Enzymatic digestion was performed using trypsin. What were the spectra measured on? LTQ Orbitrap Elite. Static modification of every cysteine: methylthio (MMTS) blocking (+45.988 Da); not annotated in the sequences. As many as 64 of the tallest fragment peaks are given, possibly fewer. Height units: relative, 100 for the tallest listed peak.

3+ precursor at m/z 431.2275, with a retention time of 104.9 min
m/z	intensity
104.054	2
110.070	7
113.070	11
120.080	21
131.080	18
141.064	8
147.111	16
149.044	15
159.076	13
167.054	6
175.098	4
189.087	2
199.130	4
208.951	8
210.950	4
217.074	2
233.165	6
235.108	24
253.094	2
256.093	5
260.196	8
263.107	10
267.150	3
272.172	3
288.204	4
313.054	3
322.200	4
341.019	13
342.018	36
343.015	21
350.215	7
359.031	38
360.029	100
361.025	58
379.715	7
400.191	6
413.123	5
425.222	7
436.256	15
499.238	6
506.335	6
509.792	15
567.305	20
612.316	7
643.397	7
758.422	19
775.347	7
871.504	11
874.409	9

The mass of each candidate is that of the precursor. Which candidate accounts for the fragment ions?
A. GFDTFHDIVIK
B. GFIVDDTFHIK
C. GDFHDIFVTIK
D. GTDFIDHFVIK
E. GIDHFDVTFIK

Candidate D, GTDFIDHFVIK. Number of matched b and y ions: 4 for A, 3 for B, 2 for C, 12 for D and 2 for E.

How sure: firm, 99%
Peak labels:
immonium H	110.070
immonium F	120.080
a2	131.080
b2-H2O	141.064
y1	147.111
b2	159.076
b3-H2O	256.093
y2	260.196
y5²⁺	322.200
y6²⁺	379.715
precursor-H2O³⁺	425.222
y7²⁺	436.256
y4	506.335
y8²⁺	509.792
y9²⁺	567.305
y5	643.397
y6	758.422
y7	871.504